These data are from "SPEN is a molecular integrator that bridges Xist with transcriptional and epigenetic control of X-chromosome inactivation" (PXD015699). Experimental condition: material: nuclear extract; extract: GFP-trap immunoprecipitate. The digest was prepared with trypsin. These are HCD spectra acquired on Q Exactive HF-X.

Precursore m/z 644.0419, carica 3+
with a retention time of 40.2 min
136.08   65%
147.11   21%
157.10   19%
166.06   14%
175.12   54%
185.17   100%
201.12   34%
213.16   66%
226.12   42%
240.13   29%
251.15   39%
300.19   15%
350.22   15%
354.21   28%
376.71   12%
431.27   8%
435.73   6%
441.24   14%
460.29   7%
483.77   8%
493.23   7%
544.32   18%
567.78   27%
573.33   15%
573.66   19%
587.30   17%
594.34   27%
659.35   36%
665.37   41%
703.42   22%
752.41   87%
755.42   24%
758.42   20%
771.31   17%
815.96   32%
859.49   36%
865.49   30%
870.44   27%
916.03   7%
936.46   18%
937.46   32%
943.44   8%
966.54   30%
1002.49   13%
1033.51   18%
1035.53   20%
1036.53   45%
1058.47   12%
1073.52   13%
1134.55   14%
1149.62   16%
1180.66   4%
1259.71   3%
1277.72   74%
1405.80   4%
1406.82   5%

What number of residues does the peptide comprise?
Residues: 17.

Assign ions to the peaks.
147.11 -> y1, 431.27 -> y3, 594.34 -> y4, 665.37 -> y5, 752.41 -> y6, 376.71 -> y6++, 865.49 -> y7, 966.54 -> y8, 483.77 -> y8++, 1180.66 -> y10, 1277.72 -> y11, 1405.80 -> y12, 703.42 -> y12++, 815.96 -> y14++, 544.32 -> y14+++, 859.49 -> y15++, 916.03 -> y16++, 213.16 -> b2, 300.19 -> b3, 1259.71 -> y11-H2O, 758.42 -> y13-H2O++, 185.17 -> a2, 201.12 -> int. LS, 226.12 -> int. PQ, 354.21 -> int. PQK, 441.24 -> int. SPQK, 136.08 -> Y immonium

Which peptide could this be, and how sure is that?
VLSPQKPTITLSAYQRK
Confidence in the match: 99%